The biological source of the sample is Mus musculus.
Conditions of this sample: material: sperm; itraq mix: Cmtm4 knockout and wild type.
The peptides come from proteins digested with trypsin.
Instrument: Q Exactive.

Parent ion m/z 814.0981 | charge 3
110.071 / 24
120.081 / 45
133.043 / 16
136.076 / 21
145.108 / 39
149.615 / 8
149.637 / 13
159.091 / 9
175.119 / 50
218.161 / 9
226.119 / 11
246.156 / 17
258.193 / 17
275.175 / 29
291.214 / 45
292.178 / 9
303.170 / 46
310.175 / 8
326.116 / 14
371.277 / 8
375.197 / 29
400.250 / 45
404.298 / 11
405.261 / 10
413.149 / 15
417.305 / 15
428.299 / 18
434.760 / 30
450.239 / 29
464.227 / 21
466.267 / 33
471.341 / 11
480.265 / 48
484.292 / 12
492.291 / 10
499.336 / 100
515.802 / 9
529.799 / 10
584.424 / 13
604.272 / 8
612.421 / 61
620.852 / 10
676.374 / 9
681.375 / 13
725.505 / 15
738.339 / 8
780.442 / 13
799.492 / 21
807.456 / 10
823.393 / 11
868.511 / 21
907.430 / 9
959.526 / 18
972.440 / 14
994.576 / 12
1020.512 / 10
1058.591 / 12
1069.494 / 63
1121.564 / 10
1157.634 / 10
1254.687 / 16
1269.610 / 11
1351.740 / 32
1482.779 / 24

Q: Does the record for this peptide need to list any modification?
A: Yes. Modification entry: an iTRAQ 4-plex tag on the N-terminus, an iTRAQ 4-plex tag on K1 and carbamidomethylation on C6.

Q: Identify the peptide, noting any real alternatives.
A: (+144.10)-K(+144.10)PVADC(+57.02)VISIPSFFTDAER
Reliability: 0.99

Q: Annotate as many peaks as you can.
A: 1069.494: y9 | 175.119: y1 | 480.265: b6++ | 120.081: imm. F | 400.250: b5++ | 145.108: cleaved tag | 375.197: y3 | 799.492: b5 | 959.526: b6 | 133.043: imm. C(cam) | 417.305: b1 | 972.440: y8 | 1058.591: b7 | 1269.610: y11 | 620.852: b9-H2O++ | 529.799: b7++ | 738.339: y6

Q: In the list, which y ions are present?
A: y1, y3, y6, y8, y9 and y11.

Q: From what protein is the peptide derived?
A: Heat shock 70 kDa protein 4L (Hspa4l, P48722), residues 135 to 153.

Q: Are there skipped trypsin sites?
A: No missed sites.

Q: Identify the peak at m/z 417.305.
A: m/z 417.305, ion b1, the first residue (K), charge 1+.